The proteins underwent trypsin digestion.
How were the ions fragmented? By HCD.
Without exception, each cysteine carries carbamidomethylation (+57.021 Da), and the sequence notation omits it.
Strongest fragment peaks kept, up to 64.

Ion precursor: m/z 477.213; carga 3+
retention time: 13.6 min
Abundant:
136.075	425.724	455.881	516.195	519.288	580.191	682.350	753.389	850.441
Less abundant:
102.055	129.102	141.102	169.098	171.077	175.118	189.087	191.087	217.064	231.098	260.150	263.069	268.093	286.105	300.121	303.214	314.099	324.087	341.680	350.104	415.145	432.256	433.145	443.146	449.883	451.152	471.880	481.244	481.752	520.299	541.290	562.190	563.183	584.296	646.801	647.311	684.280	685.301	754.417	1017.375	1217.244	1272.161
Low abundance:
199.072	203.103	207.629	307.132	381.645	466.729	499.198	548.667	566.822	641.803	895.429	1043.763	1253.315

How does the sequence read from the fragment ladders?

The precursor is at m/z 477.213, its charge is 3+, and its neutral mass is 1428.617 Da.

y ladder from the C-terminus, baseline water + proton = 19.018:
y1 175.118: +156.100 = R
y2 303.214: +128.096 = K
y3 432.256: +129.042 = E
y4 519.288: +87.032 = S
y5 682.350: +163.062 = Y
y6 753.389: +71.039 = A
y7 850.441: +97.052 = P
Interval from the last y ion to the full peptide (MH+): 579.18 = a gap, left open

b ladder, starting at 1.007 for a proton, read from the N-terminus:
b2 263.069: +262.062 = possibly D + M(+15.99), or M + M
b3 350.104: +87.035 = S
b4 451.152: +101.048 = T
b5 580.191: +129.039 = E

Result: [262.062 Da]STEPAYSEKR, incomplete where a mass is shown.

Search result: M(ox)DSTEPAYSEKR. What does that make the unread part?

262.062 = M(ox)D (calculated 262.062)
Whole peptide: calculated 1428.619 Da, measured 1428.617.

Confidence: 99%
Assignments:
102.055	Imm-E
136.075	Imm-Y
141.102	internal PA-CO
169.098	internal PA
171.077	internal ST-H2O
175.118	y1
189.087	internal ST
199.072	b2-CH4SO
203.103	internal TE-CO
207.629	y3-H2O^2
231.098	internal TE
260.150	y4^2
263.069	b2
286.105	b3-CH4SO
303.214	y2
341.680	y5^2
350.104	b3
425.724	y7^2
432.256	y3
451.152	b4
455.881	precursor-CH4SO^3
481.244	y8-H2O^2
516.195	b5-CH4SO
519.288	y4
580.191	b5
641.803	y11^2
682.350	y5
684.280	b7-CH4SO
753.389	y6
850.441	y7